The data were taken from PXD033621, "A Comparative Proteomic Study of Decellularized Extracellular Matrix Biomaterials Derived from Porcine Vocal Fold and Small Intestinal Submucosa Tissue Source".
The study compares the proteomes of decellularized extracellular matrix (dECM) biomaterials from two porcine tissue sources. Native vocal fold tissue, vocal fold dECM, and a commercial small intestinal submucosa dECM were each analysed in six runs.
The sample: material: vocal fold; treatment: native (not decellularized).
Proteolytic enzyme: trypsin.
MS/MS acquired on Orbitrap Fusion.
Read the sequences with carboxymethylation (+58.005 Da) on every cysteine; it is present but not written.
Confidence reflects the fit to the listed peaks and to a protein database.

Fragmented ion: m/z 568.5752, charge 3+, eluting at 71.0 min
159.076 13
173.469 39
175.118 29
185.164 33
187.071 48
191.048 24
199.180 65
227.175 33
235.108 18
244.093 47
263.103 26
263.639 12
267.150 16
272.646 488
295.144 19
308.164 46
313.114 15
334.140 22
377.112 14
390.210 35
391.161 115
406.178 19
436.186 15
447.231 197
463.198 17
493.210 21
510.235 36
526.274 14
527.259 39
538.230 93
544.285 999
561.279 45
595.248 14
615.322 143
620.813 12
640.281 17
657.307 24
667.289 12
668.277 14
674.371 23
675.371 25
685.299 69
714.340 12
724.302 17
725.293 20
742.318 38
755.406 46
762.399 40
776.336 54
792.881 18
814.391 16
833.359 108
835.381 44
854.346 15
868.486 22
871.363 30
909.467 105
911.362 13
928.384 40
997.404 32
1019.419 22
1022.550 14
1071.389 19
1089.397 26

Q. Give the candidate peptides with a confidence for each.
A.
  FDQFFGEGCAPGSQR - 99%

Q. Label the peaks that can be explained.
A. y5 = 544.285, y5²⁺ = 272.646, y4 = 447.231, y6 = 615.322, b3 = 391.161, y8 = 833.359, b4 = 538.230, b5 = 685.299, y7 = 776.336, GE internal = 187.071, DQ internal = 244.093, y6²⁺ = 308.164, b8 = 928.384, y5-NH3 = 527.259, b6 = 742.318, a4 = 510.235, y3 = 390.210, b7 = 871.363, y1 = 175.118, b9 = 1089.397, b2 = 263.103, a5 = 657.307, y10 = 1019.419, FGE internal = 334.140, b6-NH3 = 725.293, b9-H2O = 1071.389, FF internal = 295.144, a2 = 235.108, FF-CO internal = 267.150, y5-H2O = 526.274, b5-NH3 = 668.277, GE-CO internal = 159.076, b8-NH3 = 911.362, y5-H2O²⁺ = 263.639, b5-H2O = 667.289

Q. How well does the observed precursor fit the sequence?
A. Calculated m/z 568.5755 implies an error of -0.5 ppm.

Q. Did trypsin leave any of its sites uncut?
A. Count: 0.

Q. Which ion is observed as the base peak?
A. mz=544.285; ion=y5; description=the last 5 residues (PGSQR), charge 1+